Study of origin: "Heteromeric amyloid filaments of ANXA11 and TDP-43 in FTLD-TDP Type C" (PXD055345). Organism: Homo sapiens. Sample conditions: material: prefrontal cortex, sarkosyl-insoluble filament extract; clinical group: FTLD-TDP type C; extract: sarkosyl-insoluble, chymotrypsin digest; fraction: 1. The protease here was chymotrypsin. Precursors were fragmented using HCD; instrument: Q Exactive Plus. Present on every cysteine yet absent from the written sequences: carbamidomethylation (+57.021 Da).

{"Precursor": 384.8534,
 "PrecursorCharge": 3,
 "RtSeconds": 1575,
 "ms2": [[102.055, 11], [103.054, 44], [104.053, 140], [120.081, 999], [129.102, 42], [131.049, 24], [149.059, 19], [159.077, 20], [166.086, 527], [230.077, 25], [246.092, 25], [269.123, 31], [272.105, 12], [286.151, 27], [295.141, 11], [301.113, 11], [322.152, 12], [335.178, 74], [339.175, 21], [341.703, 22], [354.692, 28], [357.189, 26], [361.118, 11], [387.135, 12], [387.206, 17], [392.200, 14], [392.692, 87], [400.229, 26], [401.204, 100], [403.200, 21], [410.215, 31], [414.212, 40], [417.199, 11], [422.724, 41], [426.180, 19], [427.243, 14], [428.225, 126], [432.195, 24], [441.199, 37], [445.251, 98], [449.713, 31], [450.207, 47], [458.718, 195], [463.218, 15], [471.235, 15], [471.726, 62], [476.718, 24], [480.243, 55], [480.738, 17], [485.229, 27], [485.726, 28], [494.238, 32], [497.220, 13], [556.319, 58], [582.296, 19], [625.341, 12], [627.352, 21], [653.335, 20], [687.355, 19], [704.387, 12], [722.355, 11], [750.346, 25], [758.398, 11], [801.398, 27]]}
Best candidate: ERAAKMNDAF, probability 0.99
Share of listed intensity explained: 76%
Bond coverage: 8 of 9
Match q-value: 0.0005
Protein: ATP synthase F(1) complex subunit alpha, mitochondrial (ATP5F1A, P25705)
Position in protein: 350-359
Protein's organism: Homo sapiens
Observed mass: 1151.538 Da
Order taken from the database: E1-R2
Fragment matches: 102.06 a1 | 104.05 imm. M | 120.08 imm. F | 166.09 y1 | 230.08 internal-ND | 246.09 internal-MN | 269.12 b2-NH3 | 286.15 b2 | 301.11 internal-NDA | 335.18 b6-H2O(2+) | 339.18 b3-H2O | 357.19 b3 | 361.12 internal-MND | 392.20 b7-H2O(2+) | 392.69 b7-NH3(2+) | 400.23 a4 | 401.20 b7(2+) | 410.22 b4-H2O | 428.23 b4 | 449.71 b8-H2O(2+) | 450.21 b8-NH3(2+) | 458.72 b8(2+) | 485.23 b9-H2O(2+) | 485.73 b9-NH3(2+) | 494.24 b9(2+) | 556.32 b5 | 687.36 b6 | 801.40 b7